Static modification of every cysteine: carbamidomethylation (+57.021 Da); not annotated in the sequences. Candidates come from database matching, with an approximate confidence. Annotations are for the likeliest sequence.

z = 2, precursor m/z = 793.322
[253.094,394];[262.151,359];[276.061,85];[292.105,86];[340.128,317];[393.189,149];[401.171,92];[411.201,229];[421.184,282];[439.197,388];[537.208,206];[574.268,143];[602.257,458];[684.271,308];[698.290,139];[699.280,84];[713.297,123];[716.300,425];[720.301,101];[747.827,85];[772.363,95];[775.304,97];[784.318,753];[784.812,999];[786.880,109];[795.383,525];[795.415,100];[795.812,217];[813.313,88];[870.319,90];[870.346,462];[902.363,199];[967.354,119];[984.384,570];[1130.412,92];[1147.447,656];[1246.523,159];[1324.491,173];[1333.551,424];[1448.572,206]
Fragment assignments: {"y2 +SR": 262.15, "y4 +CD": 537.21, "y5 +F": 684.27, "y6 +E": 813.31, "y7 +G": 870.35, "y8 +N": 984.38, "y9 +Y": 1147.45, "y10 +V": 1246.52, "y11 +S": 1333.55, "y12 +D": 1448.57, "b2 +HD": 253.09, "b3 +S": 340.13, "b4 +V": 439.20, "b5 +Y": 602.26, "b6 +N": 716.30, "b8 +GE": 902.36, "b11 +FCD": 1324.49, "y8-NH3": 967.35, "y9-NH3": 1130.41, "b4-H2O": 421.18, "b6-H2O": 698.29, "b6-NH3": 699.28, "a4": 411.20, "precursor-H2O²⁺": 784.32, "precursor-NH3²⁺": 784.81}
Best match: HDSVYNGEFCDSR (prob. 99%)
Intensity explained: 80%
Bonds covered: 10 of 12
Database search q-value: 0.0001
Protein: alpha-L-rhamnosidase (XAT740_LOCUS38207, A0A815RH63)
Location: 293-305
Measured neutral mass: 1584.629 Da
Order not shown by the fragments: C10-D11, S12-R13

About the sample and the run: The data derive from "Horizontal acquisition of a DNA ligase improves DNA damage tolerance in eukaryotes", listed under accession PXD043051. The origin of the sample is Adineta vaga. Bdelloid rotifer Adineta vaga was exposed to X-ray radiation and its soluble proteome was compared with non-irradiated animals at several times after irradiation. The aim was to find proteins induced by ionizing radiation, such as a horizontally acquired DNA ligase. Recorded for this sample: material: whole animal soluble protein extract. The protein sample was treated with trypsin for digestion. The instrument used was timsTOF Pro.